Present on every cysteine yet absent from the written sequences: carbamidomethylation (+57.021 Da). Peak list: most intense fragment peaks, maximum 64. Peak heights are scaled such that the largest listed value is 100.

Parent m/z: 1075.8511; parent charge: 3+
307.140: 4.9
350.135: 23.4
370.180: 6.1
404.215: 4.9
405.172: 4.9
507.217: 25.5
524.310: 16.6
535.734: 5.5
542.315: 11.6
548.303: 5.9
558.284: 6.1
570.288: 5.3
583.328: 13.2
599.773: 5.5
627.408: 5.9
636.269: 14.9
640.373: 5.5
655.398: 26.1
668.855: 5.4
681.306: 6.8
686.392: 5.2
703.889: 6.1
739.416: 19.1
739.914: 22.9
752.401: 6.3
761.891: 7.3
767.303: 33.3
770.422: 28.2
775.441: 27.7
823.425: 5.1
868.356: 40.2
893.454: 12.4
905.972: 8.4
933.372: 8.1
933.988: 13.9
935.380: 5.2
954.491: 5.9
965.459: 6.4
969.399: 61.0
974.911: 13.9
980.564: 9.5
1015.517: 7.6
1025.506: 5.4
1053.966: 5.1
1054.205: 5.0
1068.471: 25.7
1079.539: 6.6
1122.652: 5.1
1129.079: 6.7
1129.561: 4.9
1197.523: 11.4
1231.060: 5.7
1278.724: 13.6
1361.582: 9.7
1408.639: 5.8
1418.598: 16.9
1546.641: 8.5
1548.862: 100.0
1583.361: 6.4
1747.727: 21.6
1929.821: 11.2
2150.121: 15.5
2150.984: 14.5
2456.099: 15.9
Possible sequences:
1. VIVTEIDPINALQAAMEGYEVTTMEEACK (confident, 99%)
Modified residues: only the fixed ones; Elemental formula: C138H225N33O49S3; Calculated mass: 3224.5291 Da; Intensity explained: 55%; Bonds covered: 15 of 28; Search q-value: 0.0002; Residues the ladder does not order: V1-E5, P8-I9, N10-L12, Q13-A15, E17-Y19, E26-A27, C28-K29
Annotation:
| m/z | ion |
|---|---|
| 307.140 | y2 |
| 350.135 | internal EGY |
| 507.217 | y4 |
| 524.310 | b5-18 |
| 542.315 | b5 |
| 627.408 | a6 |
| 636.269 | y5 |
| 655.398 | b6 |
| 767.303 | y6 |
| 770.422 | b7 |
| 868.356 | y7 |
| 969.399 | y8 |
| 980.564 | b9 |
| 1068.471 | y9 |
| 1197.523 | y10 |
| 1278.724 | b12 |
| 1546.641 | y13 |
| 1548.862 | b15 |
| 1929.821 | y17-18 |
| 2456.099 | y22 |

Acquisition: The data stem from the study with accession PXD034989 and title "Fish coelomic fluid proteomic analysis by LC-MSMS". Proteolytic enzyme: trypsin. Note that the instrument was timsTOF Pro.